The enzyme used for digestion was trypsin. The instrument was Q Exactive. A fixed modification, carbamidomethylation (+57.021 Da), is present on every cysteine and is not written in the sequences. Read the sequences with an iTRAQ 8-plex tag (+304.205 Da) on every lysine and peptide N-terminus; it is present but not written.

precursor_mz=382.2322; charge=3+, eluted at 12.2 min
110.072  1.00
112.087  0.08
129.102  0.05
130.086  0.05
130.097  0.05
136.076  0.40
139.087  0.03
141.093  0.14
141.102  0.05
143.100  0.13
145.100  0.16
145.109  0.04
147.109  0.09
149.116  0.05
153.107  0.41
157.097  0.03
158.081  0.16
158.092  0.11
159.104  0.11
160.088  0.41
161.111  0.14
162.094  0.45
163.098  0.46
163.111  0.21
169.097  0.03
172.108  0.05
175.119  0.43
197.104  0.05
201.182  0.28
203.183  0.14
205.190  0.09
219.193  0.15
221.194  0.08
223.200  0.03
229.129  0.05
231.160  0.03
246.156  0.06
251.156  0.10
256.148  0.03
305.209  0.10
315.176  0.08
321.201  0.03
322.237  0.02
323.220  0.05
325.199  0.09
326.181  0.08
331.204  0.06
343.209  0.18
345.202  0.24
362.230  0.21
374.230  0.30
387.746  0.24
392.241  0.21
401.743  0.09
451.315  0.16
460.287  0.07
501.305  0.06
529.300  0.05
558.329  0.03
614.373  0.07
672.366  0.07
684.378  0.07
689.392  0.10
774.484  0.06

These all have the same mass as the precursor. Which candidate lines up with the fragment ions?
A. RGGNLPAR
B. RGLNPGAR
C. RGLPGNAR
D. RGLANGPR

A; RGGNLPAR. Counting the matched b and y ions gives 9 for A, 4 for B, 4 for C and 3 for D.

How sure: 98%
Fragment ions: y1 (175.119), b4++ (345.202), y3 (343.209), y1-NH3 (158.092), b4 (689.392), b2-NH3++ (251.156), b5++ (401.743), y3-H2O (325.199), y3-NH3 (326.181), immonium R-NH3 (112.087), y7 (684.378), b4-NH3 (672.366), y2 (246.156), b2-NH3 (501.305), y3++ (172.108), y2-NH3 (229.129), b3-NH3 (558.329), b1++ (231.160)